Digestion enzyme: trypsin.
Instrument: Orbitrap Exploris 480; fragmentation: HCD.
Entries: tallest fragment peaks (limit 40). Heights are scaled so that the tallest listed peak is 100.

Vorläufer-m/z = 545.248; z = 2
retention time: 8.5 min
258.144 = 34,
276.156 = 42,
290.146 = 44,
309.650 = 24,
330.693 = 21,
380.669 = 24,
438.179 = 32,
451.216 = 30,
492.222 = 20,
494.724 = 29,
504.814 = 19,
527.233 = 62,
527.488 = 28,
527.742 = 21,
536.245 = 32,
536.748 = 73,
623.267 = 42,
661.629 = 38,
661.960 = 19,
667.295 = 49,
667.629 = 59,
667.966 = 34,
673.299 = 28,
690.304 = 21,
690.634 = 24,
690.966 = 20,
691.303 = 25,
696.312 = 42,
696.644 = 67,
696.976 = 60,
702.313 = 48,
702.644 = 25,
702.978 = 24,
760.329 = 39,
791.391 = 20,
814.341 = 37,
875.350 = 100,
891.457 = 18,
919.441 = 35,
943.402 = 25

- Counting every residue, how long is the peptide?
  Number of residues: 9.

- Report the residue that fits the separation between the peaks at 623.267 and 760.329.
  gap=137.062; residue=histidine (H); residue mass=137.059

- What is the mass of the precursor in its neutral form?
  From (m/z − 1.00728) × 2 we get 1088.481 Da.

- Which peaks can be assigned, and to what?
  y7+ at 875.350 | b6-H2O+ at 667.295 | y2+ at 276.156 | y5+ at 623.267 | y6+ at 760.329 | b7+ at 814.341 | y2-H2O+ at 258.144 | y7++ at 438.179 | precursor-H2O++ at 536.245 | y8++ at 494.724 | y6++ at 380.669 | y4+ at 492.222

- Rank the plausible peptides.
  TLDHMSEEK, 0.99

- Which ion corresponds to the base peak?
  The peak at m/z 875.350 comes from y7+, that is, the last 7 residues (DHMSEEK), charge 1+.